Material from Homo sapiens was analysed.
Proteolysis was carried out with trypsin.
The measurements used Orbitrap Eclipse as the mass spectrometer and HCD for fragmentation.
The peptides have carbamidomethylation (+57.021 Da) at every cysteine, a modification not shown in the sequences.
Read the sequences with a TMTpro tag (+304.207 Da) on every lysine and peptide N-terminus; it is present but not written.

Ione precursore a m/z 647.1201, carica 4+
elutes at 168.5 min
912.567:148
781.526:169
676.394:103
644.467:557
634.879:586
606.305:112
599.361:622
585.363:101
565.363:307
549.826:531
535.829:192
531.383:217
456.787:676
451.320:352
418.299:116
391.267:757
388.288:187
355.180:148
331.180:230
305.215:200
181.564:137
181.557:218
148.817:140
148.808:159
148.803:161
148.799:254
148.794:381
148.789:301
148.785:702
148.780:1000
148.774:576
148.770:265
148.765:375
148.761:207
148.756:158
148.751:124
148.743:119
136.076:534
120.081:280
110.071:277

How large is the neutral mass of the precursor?
2584.451 Da, from (m/z − 1.00728) × 4.

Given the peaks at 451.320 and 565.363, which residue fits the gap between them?
The two peaks differ by 114.043; this matches asparagine (N), residue mass 114.043.

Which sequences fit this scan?
  LLLHMWVALFYSNQNK: 99%

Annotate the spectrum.
451.320 (y1); 565.363 (y2); 418.299 (b1); 531.383 (b2); 644.467 (b3); 781.526 (b4); 391.267 (b4(2+)); 912.567 (b5); 456.787 (b5(2+)); 549.826 (b6(2+)); 599.361 (b7(2+)); 634.879 (b8(2+)); 676.394 (y3-17); 110.071 (immonium H); 120.081 (immonium F); 136.076 (immonium Y); 305.215 (cleaved tag)

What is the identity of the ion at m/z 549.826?
m/z 549.826 is identified as b6(2+), representing the first 6 residues (LLLHMW), charge 2+.